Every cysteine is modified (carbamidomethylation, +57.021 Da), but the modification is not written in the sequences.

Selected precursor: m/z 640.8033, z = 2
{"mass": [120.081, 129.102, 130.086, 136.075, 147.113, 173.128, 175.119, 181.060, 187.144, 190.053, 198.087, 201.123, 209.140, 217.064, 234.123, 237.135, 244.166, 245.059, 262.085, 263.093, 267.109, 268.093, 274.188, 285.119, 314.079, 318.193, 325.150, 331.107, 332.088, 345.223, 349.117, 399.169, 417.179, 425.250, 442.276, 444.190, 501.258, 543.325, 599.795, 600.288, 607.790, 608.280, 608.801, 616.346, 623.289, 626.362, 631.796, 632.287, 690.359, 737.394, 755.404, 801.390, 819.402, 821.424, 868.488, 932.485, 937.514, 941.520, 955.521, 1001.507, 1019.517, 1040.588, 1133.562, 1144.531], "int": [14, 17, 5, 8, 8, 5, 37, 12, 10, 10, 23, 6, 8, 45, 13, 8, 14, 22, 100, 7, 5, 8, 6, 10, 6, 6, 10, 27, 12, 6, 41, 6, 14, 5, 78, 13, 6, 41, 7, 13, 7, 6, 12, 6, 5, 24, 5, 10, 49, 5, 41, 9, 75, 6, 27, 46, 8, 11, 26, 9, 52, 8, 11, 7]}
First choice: M(+15.99)NSLEM(+15.99)TPAVR [99%]
Mods: oxidation on M1 and oxidation on M6
Chemical formula: C51H89N15O19S2
Mass error: +1.6 ppm
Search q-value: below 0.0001
Source protein: Heme oxygenase 1 (HMOX1, P09601)
Location: 186-196
Residues the ladder does not order: none
What each peak is: 175.119 [y1], 274.188 [y2], 345.223 [y3], 442.276 [y4], 543.325 [y5], 690.359 [y6], 819.402 [y7], 932.485 [y8], 1019.517 [y9], 1133.562 [y10], 262.085 [b2], 349.117 [b3], 425.250 [y4-NH3], 626.362 [y6-CH4SO], 755.404 [y7-CH4SO], 801.390 [y7-H2O], 868.488 [y8-CH4SO], 955.521 [y9-CH4SO], 1001.507 [y9-H2O], 501.258 [y9-H2O^2], 198.087 [b2-CH4SO], 245.059 [b2-NH3], 285.119 [b3-CH4SO], 331.107 [b3-H2O], 332.088 [b3-NH3], 444.190 [b4-H2O], 608.801 [parent-CH4SO^2], 631.796 [parent-H2O^2], 632.287 [parent-NH3^2], 173.128 [SL-CO internal], 201.123 [SL internal], 417.179 [M(+15.99)TPA internal]

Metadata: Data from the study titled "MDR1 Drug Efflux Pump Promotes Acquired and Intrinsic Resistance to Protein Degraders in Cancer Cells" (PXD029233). The specimen is from Homo sapiens. Recorded for this sample: strain: SUM159; material: cancer cells; resistance: MZ1-resistant; extract: total proteome. Peptides were produced with trypsin as the protease. The fragmentation method was HCD.